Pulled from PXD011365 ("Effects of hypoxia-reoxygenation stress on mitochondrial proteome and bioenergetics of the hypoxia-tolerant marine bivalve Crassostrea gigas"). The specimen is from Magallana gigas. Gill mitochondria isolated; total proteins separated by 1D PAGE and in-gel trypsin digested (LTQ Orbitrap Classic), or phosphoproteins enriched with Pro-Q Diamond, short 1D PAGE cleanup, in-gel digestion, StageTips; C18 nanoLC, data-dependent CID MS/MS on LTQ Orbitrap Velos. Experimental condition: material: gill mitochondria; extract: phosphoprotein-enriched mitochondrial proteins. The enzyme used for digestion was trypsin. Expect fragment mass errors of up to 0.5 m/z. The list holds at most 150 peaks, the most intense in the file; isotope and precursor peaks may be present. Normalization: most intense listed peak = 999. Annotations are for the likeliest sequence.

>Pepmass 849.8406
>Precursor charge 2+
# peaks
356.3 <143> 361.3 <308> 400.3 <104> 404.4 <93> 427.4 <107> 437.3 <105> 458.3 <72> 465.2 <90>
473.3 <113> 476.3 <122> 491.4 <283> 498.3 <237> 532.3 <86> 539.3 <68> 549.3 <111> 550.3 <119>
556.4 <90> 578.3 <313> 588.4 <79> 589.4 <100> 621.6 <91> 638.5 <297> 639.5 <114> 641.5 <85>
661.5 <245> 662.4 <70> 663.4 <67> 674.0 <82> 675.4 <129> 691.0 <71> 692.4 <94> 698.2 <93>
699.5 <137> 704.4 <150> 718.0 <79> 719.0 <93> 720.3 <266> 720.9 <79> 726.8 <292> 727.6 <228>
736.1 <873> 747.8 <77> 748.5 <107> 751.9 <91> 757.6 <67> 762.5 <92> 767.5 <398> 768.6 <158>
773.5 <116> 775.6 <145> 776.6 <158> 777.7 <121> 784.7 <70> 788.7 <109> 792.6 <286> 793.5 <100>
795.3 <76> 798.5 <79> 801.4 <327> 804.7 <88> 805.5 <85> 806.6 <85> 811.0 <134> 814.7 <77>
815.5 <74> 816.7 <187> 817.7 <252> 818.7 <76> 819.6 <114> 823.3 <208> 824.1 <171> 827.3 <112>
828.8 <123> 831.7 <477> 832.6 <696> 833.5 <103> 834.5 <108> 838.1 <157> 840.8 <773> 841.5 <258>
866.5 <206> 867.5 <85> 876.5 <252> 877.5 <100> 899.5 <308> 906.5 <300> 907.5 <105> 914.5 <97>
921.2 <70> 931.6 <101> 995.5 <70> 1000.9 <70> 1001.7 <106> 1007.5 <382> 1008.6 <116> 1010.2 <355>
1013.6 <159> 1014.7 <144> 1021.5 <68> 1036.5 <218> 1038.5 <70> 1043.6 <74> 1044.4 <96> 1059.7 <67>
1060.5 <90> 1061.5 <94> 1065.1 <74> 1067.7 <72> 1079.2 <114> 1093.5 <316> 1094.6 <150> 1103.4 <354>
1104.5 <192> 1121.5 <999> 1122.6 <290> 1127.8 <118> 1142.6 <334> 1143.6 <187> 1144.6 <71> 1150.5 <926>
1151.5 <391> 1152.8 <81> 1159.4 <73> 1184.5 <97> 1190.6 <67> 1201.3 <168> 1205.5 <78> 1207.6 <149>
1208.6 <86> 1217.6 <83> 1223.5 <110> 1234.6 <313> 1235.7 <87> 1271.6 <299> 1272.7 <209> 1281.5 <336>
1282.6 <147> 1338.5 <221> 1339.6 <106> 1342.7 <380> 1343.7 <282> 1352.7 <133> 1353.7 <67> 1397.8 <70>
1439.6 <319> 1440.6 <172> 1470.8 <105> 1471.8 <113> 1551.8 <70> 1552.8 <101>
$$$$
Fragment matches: 361.3: y2 +WR | 476.3: y3 +D | 589.4: y4 +L | 704.4: y5 +D | 876.5: y7 +GD | 1036.5: y8 +C(cam) | 1093.5: y9 +G | 1150.5: y10 +G | 1281.5: y11 +M | 641.5: y11²⁺ | 1352.7: y12 +A | 1439.6: y13 +S | 720.3: y13²⁺ | 549.3: b5 | 823.3: b8 +GGC(cam) | 1223.5: b12 | 1338.5: b13 +D | 458.3: y3-H2O | 801.4: y6-H2O | 400.3: b4-H2O | 588.4: b6-H2O | 1205.5: b12-H2O | 795.3: a8 | 840.8: parent-H2O²⁺ | 877.5: y7 M+1 | 1094.6: y9 M+1 | 1151.5: y10 M+1 | 1282.6: y11 M+1 | 1339.6: b13 M+1 | 1353.7: y12 M+1 | 1440.6: y13 M+1
Candidate: C(cam)VSAMGGC(cam)GDDLDWR [0.99]
Formula: C67H103N21O25S3; Precursor mass error: +4.1 ppm; Intensity explained: 26%; Backbone bonds with an ion: 11 of 14; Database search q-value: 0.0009; Measured neutral mass: 1697.667 Da; Residues the ladder does not order: C1-V2, G9-D10, W14-R15